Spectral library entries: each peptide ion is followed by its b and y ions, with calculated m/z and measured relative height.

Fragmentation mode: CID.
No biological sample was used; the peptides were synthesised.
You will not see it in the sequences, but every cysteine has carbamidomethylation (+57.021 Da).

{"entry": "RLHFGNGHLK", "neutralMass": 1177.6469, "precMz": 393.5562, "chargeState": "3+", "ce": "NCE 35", "mz_array": [147.113, 199.132, 204.129, 227.642, 260.197, 270.192, 277.664, 284.664, 306.174, 313.174, 363.196, 386.709, 397.256, 407.251, 454.277, 455.238, 460.236, 516.778, 554.320, 568.320, 611.341, 625.342, 725.384, 772.410, 782.406, 909.469, 919.465], "intensity_array": [12, 4, 16, 2, 14, 10, 27, 4, 33, 2, 16, 81, 1, 100, 8, 16, 80, 51, 9, 20, 5, 43, 1, 15, 5, 1, 2], "label": ["y1", "y3^2+", "b3^2+", "y4^2+", "y2", "b2", "b4^2+", "y5^2+", "b5^2+", "y6^2+", "b6^2+", "y7^2+", "y3", "b3", "y4", "y8^2+", "b8^2+", "b9^2+", "b4", "y5", "b5", "y6", "b6", "y7", "b7", "y8", "b8"]}

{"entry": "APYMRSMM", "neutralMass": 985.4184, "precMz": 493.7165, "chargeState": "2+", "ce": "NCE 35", "mz_array": [150.058, 169.097, 281.099, 310.155, 328.140, 332.160, 368.131, 409.672, 419.191, 458.198, 463.201, 524.232, 619.302, 655.272, 706.334, 818.336, 837.375, 915.389], "intensity_array": [10, 6, 2, 1, 1, 5, 1, 36, 24, 100, 6, 9, 4, 17, 2, 37, 26, 2], "label": ["y1", "b2", "y2", "b5^2+", "y5^2+", "b3", "y3", "y6^2+", "b7^2+", "y7^2+", "b4", "y4", "b5", "y5", "b6", "y6", "b7", "y7"]}

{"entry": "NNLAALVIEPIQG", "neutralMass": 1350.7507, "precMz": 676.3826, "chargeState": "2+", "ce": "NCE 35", "mz_array": [204.098, 229.093, 317.182, 342.177, 413.214, 414.235, 484.251, 543.277, 597.336, 656.361, 696.404, 755.430, 809.488, 868.514, 938.531, 939.551, 1010.588, 1035.583, 1123.672, 1148.667, 1237.715], "intensity_array": [1, 1, 1, 2, 3, 14, 7, 44, 61, 19, 15, 100, 44, 11, 14, 11, 2, 1, 1, 5, 1], "label": ["y2", "b2", "y3", "b3", "b4", "y4", "b5", "y5", "b6", "y6", "b7", "y7", "b8", "y8", "b9", "y9", "y10", "b10", "y11", "b11", "y12"]}

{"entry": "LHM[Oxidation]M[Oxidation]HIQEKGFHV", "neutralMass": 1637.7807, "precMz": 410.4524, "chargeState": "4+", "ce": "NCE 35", "mz_array": [118.086, 126.079, 128.076, 201.610, 228.098, 230.121, 239.462, 251.150, 255.145, 273.114, 282.149, 294.169, 308.479, 319.843, 341.644, 358.690, 365.530, 394.192, 398.186, 402.214, 414.541, 422.719, 459.235, 462.215, 462.222, 463.553, 479.261, 507.908, 509.239, 526.736, 545.221, 547.791, 587.330, 590.784, 619.294, 621.308, 682.280, 692.829, 694.826, 716.373, 763.356, 795.364, 844.431, 923.423], "intensity_array": [1, 1, 1, 1, 1, 4, 1, 17, 3, 1, 1, 1, 1, 1, 8, 5, 7, 1, 5, 29, 1, 4, 12, 8, 8, 41, 12, 100, 91, 8, 1, 5, 1, 4, 1, 1, 3, 1, 1, 1, 1, 1, 1, 1], "label": ["y1", "b2^2+", "y2^2+", "y3^2+", "b5^3+", "y4^2+", "y6^3+", "b2", "y2", "b4^2+", "y7^3+", "y5^2+", "b7^3+", "y8^3+", "b5^2+", "y6^2+", "y9^3+", "b9^3+", "b3", "y3", "y10^3+", "y7^2+", "y4", "b7^2+", "b11^3+", "y11^3+", "y8^2+", "b12^3+", "y12^3+", "b8^2+", "b4", "y9^2+", "y5", "b9^2+", "b10^2+", "y10^2+", "b5", "b11^2+", "y11^2+", "y6", "y12^2+", "b6", "y7", "b7"]}

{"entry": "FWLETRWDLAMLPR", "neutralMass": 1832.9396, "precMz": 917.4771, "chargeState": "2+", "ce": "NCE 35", "mz_array": [272.172, 334.155, 385.256, 408.226, 447.239, 501.265, 510.259, 516.296, 576.282, 579.316, 587.333, 624.314, 629.840, 659.833, 677.329, 694.361, 700.417, 725.353, 815.444, 830.421, 833.430, 1001.524, 1019.510, 1134.537, 1157.625, 1247.621, 1258.672, 1318.658, 1387.715, 1449.698, 1500.799, 1562.782, 1659.835, 1686.878], "intensity_array": [2, 5, 5, 1, 2, 1, 2, 6, 2, 4, 9, 2, 51, 5, 2, 5, 100, 2, 16, 4, 12, 19, 5, 86, 1, 6, 1, 6, 1, 11, 2, 18, 4, 1], "label": ["y2", "b2", "y3", "y7^2+", "b3", "y8^2+", "b7^2+", "y4", "b4", "y9^2+", "y5", "b9^2+", "y10^2+", "b10^2+", "b5", "y11^2+", "y6", "b11^2+", "y7", "b13^2+", "b6", "y8", "b7", "b8", "y9", "b9", "y10", "b10", "y11", "b11", "y12", "b12", "b13", "y13"]}

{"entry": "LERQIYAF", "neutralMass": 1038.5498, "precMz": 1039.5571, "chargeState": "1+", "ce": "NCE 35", "mz_array": [399.235, 400.187, 527.294, 640.378, 641.329, 797.430, 803.441, 874.478, 926.473], "intensity_array": [18, 1, 11, 7, 3, 100, 14, 49, 4], "label": ["b3", "y3", "b4", "b5", "y5", "y6", "b6", "b7", "y7"]}

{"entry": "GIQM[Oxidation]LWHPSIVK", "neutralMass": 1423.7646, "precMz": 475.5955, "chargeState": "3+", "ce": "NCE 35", "mz_array": [147.113, 171.113, 246.181, 272.179, 299.171, 340.708, 359.265, 433.748, 441.718, 446.207, 446.297, 490.245, 490.290, 533.761, 543.350, 559.291, 563.807, 590.303, 627.837, 639.837, 680.409, 745.370, 866.488, 882.429, 979.482, 979.572, 1066.514, 1179.598], "intensity_array": [1, 6, 1, 1, 1, 6, 1, 8, 1, 1, 1, 3, 3, 1, 2, 3, 18, 1, 100, 1, 1, 2, 1, 1, 1, 1, 1, 1], "label": ["y1", "b2", "y2", "y5^2+", "b3", "y6^2+", "y3", "y7^2+", "b7^2+", "b4", "y4", "b8^2+", "y8^2+", "b9^2+", "y5", "b5", "y9^2+", "b10^2+", "y10^2+", "b11^2+", "y6", "b6", "y7", "b7", "b8", "y8", "b9", "b10"]}

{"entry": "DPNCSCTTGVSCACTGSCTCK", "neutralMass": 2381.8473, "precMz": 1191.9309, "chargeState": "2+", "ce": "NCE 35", "mz_array": [408.191, 487.161, 568.222, 574.193, 655.254, 712.275, 724.275, 734.223, 774.799, 813.323, 825.323, 835.271, 905.338, 936.319, 948.854, 973.354, 993.340, 1028.870, 1044.391, 1085.891, 1092.408, 1134.417, 1179.441, 1204.421, 1291.453, 1339.471, 1390.522, 1447.543, 1548.591, 1570.539, 1649.639, 1671.587, 1728.608, 1809.669, 1815.640, 1896.701, 1975.671], "intensity_array": [1, 2, 3, 2, 5, 14, 1, 4, 1, 18, 1, 5, 3, 7, 2, 13, 7, 7, 9, 22, 41, 13, 4, 7, 100, 1, 9, 34, 9, 4, 12, 3, 1, 7, 4, 9, 3], "label": ["y3", "b4", "y4", "b5", "y5", "y6", "y13^2+", "b6", "y14^2+", "y7", "y15^2+", "b7", "y16^2+", "b8", "y17^2+", "y8", "b9", "y18^2+", "y9", "y19^2+", "b10", "y20^2+", "b11", "y10", "y11", "b12", "y12", "y13", "y14", "b14", "y15", "b15", "b16", "y16", "b17", "y17", "b18"]}

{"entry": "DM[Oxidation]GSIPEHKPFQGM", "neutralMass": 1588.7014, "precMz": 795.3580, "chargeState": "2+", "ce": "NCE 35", "mz_array": [263.070, 320.091, 335.138, 407.123, 422.710, 442.184, 482.207, 487.232, 506.232, 520.207, 535.758, 579.260, 592.300, 617.260, 628.292, 635.816, 664.327, 692.322, 707.354, 720.832, 737.844, 746.303, 844.413, 883.361, 973.456, 1011.456, 1070.509, 1108.509, 1183.593, 1255.578, 1270.625, 1327.646, 1383.636, 1440.658], "intensity_array": [4, 3, 1, 5, 1, 1, 1, 1, 1, 4, 6, 13, 3, 1, 2, 2, 8, 5, 11, 9, 39, 4, 14, 4, 2, 9, 100, 1, 5, 3, 1, 2, 1, 1], "label": ["b2", "b3", "y3", "b4", "y7^2+", "b8^2+", "y4", "y8^2+", "b9^2+", "b5", "y9^2+", "y5", "y10^2+", "b6", "b11^2+", "y11^2+", "y12^2+", "b12^2+", "y6", "b13^2+", "y13^2+", "b7", "y7", "b8", "y8", "b9", "y9", "b10", "y10", "b11", "y11", "y12", "b12", "b13"]}

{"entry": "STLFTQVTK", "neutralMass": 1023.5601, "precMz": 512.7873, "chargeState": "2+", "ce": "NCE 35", "mz_array": [147.113, 189.087, 238.147, 248.160, 302.171, 347.229, 362.205, 418.747, 449.239, 469.271, 475.287, 550.287, 576.335, 678.346, 723.404, 777.414, 836.488, 878.462, 937.535], "intensity_array": [3, 24, 1, 17, 18, 16, 3, 39, 32, 8, 23, 11, 75, 8, 100, 20, 68, 17, 1], "label": ["y1", "b2", "y4^2+", "y2", "b3", "y3", "y6^2+", "y7^2+", "b4", "y8^2+", "y4", "b5", "y5", "b6", "y6", "b7", "y7", "b8", "y8"]}

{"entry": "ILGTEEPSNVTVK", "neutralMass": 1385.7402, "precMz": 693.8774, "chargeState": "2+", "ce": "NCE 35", "mz_array": [227.175, 246.181, 284.197, 324.190, 347.229, 372.716, 385.245, 446.297, 501.759, 514.287, 552.283, 560.340, 580.793, 637.335, 643.330, 647.372, 740.383, 744.425, 827.415, 873.468, 941.457, 1002.510, 1040.526, 1103.558, 1141.573, 1160.579, 1240.642, 1273.663], "intensity_array": [11, 5, 3, 1, 13, 1, 5, 6, 3, 13, 5, 8, 12, 26, 22, 6, 1, 100, 5, 38, 5, 20, 4, 5, 3, 29, 10, 1], "label": ["b2", "y2", "b3", "y6^2+", "y3", "y7^2+", "b4", "y4", "y9^2+", "b5", "y10^2+", "y5", "y11^2+", "y12^2+", "b6", "y6", "b7", "y7", "b8", "y8", "b9", "y9", "b10", "y10", "b11", "y11", "b12", "y12"]}